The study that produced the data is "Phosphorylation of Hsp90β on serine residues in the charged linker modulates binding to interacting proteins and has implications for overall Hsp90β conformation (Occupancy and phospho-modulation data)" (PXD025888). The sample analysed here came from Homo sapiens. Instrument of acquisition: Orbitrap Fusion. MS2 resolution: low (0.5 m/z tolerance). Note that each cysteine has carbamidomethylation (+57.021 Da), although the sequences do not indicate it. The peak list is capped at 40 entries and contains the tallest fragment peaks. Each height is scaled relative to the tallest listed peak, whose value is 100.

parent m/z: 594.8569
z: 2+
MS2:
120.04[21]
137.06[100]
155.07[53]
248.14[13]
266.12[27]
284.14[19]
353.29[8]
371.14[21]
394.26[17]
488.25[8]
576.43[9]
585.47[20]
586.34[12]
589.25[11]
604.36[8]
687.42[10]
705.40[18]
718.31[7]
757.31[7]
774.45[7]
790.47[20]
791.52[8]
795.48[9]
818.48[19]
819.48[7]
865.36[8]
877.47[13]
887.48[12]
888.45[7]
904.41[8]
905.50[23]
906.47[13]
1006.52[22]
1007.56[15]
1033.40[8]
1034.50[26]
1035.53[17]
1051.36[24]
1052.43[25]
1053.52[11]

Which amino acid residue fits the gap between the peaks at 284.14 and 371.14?
The separation is 87.00, consistent with serine (S) at residue mass 87.03.

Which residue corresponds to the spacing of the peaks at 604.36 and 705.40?
That is a gap of 101.04, so it matches threonine (T) (residue mass 101.05).

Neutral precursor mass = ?
The m/z less the proton mass (1.00728), all multiplied by 2, is 1187.699 Da.

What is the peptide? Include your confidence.
LNR[Label:13C(6)15N(4)]PLTLSEK[Label:13C(6)15N(2)] (0.99)

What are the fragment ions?
- y1, 155.07
- y2, 284.14
- y3, 371.14
- y7, 795.48
- b3, 394.26
- b5, 604.36
- b6, 705.40
- b7, 818.48
- b8, 905.50
- b9, 1034.50
- y1-H2O, 137.06
- y2-H2O, 266.12
- b6-H2O, 687.42
- b8-H2O, 887.48
- a7, 790.47
- a8, 877.47
- a9, 1006.52
- b7 M+1, 819.48
- b8 M+1, 906.47
- b9 M+1, 1035.53

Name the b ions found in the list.
b3, b5, b6, b7, b8 and b9.

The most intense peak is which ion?
The peak at m/z 137.06 is the ion y1-H2O, which here means the last residue (K), charge 1+ after loss of water.

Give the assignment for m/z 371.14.
The ion y3 accounts for m/z 371.14: the last 3 residues (SEK), charge 1+.